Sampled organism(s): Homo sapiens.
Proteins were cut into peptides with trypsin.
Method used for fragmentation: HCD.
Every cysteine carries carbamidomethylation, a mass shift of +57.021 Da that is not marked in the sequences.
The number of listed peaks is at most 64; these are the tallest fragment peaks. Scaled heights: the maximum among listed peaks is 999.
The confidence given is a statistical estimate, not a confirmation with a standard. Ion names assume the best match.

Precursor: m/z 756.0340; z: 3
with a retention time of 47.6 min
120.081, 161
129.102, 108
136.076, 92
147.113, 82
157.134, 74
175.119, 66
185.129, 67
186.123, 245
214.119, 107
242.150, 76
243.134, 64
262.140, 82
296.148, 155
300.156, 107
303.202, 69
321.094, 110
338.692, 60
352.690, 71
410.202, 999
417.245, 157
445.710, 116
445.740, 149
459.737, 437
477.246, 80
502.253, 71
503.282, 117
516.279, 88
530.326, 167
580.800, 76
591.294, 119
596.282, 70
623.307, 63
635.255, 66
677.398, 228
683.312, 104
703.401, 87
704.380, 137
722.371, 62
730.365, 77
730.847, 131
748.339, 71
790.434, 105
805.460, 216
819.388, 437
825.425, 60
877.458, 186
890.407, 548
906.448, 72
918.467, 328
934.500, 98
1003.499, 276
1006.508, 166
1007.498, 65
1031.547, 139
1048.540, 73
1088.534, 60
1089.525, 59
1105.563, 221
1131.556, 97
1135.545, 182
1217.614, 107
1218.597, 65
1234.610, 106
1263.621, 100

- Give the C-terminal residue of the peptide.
  The residue is lysine (K).

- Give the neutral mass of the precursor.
  Multiplying (m/z − 1.00728) by 3 gives a neutral mass of 2265.080 Da.

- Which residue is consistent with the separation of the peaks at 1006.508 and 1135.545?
  A difference of 129.037 is observed; it matches glutamate (E), residue mass 129.043.

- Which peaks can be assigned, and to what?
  [(147.11, "y1"), (262.14, "y2"), (503.28, "y4"), (703.40, "y6"), (790.43, "y7"), (877.46, "y8"), (1006.51, "y9"), (1135.55, "y10"), (635.26, "b5"), (748.34, "b6"), (890.41, "b8"), (445.71, "b8^2+"), (1003.50, "b9"), (502.25, "b9^2+"), (1131.56, "b10"), (129.10, "y1-H2O"), (623.31, "y11-H2O^2+"), (300.16, "internal DLA")]

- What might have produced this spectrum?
  [Gln->pyro-Glu]-QHRDDLAALQEESSSLLQDK
Estimated probability: 0.99